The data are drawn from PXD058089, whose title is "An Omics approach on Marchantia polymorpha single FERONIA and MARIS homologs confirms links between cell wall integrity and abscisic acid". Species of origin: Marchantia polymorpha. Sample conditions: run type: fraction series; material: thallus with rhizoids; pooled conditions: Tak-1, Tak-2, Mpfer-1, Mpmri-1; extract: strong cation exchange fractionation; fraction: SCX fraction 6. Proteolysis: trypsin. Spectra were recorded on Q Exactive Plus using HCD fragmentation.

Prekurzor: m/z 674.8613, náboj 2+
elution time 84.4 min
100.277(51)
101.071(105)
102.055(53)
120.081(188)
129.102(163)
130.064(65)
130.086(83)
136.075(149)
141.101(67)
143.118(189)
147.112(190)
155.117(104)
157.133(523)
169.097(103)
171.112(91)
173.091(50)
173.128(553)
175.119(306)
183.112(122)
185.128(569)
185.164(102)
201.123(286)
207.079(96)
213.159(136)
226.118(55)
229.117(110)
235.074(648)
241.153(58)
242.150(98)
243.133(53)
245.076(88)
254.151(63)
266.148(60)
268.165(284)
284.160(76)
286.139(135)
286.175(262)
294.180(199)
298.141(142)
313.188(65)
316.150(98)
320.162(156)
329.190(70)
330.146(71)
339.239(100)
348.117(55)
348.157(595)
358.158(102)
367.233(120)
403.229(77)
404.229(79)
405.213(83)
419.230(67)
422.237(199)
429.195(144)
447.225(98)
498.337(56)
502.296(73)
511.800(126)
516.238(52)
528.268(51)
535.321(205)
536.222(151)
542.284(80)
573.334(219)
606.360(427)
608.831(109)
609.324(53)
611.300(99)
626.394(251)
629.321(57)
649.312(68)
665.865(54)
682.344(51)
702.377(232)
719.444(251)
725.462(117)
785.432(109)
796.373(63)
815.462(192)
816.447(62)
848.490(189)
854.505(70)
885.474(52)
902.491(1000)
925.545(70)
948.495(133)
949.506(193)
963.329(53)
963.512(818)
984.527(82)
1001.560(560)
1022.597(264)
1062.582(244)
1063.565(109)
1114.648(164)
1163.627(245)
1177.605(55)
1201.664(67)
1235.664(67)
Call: M(ox)SLVSLEAVIDR
Certainty: confident, 99%
Molecular formula: C57H101N15O20S; Theoretical neutral mass: 1347.7068 Da; Precursor error: +0.9 ppm; Explained intensity: 29%; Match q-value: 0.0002; From protein: Uncharacterized protein (Mp_5g18410, A0AAF6BJQ5)
Peak labels:
m/z 902.491: y8
m/z 235.074: b2
m/z 348.157: b3
m/z 1001.560: y9
m/z 175.119: y1
m/z 702.377: y6
m/z 573.334: y5
m/z 815.462: y7
m/z 1114.648: y10
m/z 320.162: a3
m/z 447.225: b4
m/z 207.079: a2
m/z 984.527: y9-NH3
m/z 403.229: y3
m/z 284.160: b3-CH4SO
m/z 502.296: y4
m/z 330.146: b3-H2O
m/z 419.230: a4
m/z 102.055: immonium E
m/z 885.474: y8-NH3
Apparently also in the isolation window: LATVDEIALQFK [z=2] - y1 147.112, b2 185.128, b3 286.175, y2 294.180, y3 422.237, y4 535.321, y5 606.360, y6 719.444, y7 848.490, y8 963.512, y9 1062.582, y10 1163.627